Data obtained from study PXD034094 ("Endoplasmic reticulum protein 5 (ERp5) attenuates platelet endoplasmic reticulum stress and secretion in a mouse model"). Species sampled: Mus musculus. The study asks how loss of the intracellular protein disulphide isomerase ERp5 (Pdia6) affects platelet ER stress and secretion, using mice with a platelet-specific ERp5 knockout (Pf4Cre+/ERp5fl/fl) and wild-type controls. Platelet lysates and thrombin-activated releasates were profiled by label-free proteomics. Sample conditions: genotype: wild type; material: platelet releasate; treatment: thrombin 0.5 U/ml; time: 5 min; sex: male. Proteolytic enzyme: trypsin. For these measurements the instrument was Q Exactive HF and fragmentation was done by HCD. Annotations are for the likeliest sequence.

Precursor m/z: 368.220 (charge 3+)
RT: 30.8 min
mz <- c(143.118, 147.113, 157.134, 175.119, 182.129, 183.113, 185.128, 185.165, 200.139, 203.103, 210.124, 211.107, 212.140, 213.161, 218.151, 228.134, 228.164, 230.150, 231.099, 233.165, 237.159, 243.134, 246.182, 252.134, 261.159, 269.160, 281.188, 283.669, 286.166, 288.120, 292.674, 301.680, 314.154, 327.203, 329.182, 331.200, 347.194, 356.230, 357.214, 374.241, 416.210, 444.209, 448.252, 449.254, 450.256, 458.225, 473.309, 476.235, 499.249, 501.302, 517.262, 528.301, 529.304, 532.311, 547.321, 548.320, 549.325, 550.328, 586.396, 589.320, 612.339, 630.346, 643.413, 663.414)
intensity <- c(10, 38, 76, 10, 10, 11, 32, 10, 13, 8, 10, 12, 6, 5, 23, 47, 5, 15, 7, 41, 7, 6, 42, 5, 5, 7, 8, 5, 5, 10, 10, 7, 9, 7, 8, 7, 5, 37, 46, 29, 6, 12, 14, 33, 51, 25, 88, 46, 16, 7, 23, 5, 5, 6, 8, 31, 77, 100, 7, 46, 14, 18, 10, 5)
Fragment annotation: 147.113: y1, 212.140: b2-H2O, 230.150: b2, 237.159: y4^2+, 246.182: y2, 288.120: internal TEG, 327.203: internal VQV, 331.200: b3, 356.230: y3-H2O, 357.214: y3-NH3, 374.241: y3, 473.309: y4, 499.249: b5-H2O, 501.302: y9^2+, 517.262: b5, 586.396: y5, 612.339: b6-H2O, 630.346: b6, 643.413: y6
Candidate peptides:
* TKTEGLVQVK (prob. 99%)
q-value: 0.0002
From protein: Complement factor I (Cfi, Q61129)
Protein positions: 124-133
Species: Mus musculus
Neutral mass: 1101.638 Da
Residues whose order the peaks leave open: none